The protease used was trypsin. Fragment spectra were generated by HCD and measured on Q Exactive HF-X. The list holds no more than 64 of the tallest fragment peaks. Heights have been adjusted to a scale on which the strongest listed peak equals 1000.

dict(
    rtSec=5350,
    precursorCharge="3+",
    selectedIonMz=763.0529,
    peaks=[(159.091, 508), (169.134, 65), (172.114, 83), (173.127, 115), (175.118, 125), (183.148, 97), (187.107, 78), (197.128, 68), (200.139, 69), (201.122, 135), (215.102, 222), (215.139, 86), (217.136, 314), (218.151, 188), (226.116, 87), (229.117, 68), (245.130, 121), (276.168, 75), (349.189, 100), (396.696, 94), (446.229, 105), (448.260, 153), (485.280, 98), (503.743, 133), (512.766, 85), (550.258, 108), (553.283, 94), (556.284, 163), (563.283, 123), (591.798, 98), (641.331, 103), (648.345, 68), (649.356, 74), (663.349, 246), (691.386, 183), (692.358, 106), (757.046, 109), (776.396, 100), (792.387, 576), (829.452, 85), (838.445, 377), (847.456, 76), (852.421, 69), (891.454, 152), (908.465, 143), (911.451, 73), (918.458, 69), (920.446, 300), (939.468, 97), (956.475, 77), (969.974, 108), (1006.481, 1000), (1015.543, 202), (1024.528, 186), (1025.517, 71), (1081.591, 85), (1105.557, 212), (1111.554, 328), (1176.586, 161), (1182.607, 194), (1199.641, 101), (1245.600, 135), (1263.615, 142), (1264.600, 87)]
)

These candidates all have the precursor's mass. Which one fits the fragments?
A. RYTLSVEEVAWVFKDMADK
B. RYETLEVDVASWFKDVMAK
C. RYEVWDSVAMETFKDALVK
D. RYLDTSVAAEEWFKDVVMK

B, RYETLEVDVASWFKDVMAK. How many b and y ions does each candidate match? 0 for A, 27 for B, 0 for C and 2 for D.

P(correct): 0.99
Fragment ions:
| m/z | ion |
|---|---|
| 159.091 | W immonium |
| 187.107 | int VD-28 |
| 197.128 | int TL-18 |
| 200.139 | y2-18 |
| 201.122 | y2-17 |
| 215.102 | int VD |
| 215.139 | int TL |
| 218.151 | y2 |
| 229.117 | int EV |
| 276.168 | int FK |
| 349.189 | y3 |
| 396.696 | b6(2+) |
| 446.229 | b7(2+) |
| 448.260 | y4 |
| 503.743 | b8(2+) |
| 512.766 | y8(2+) |
| 550.258 | b4 |
| 553.283 | b9(2+) |
| 556.284 | y9(2+) |
| 563.283 | y5 |
| 591.798 | y10(2+) |
| 641.331 | y11(2+) |
| 663.349 | b5 |
| 691.386 | y6 |
| 757.046 | prec-18(3+) |
| 792.387 | b6 |
| 838.445 | y7 |
| 891.454 | b7 |
| 911.451 | b15-18(2+) |
| 920.446 | b15(2+) |
| 969.974 | b16(2+) |
| 1006.481 | b8 |
| 1024.528 | y8 |
| 1105.557 | b9 |
| 1111.554 | y9 |
| 1176.586 | b10 |
| 1182.607 | y10 |
| 1245.600 | b11-18 |
| 1263.615 | b11 |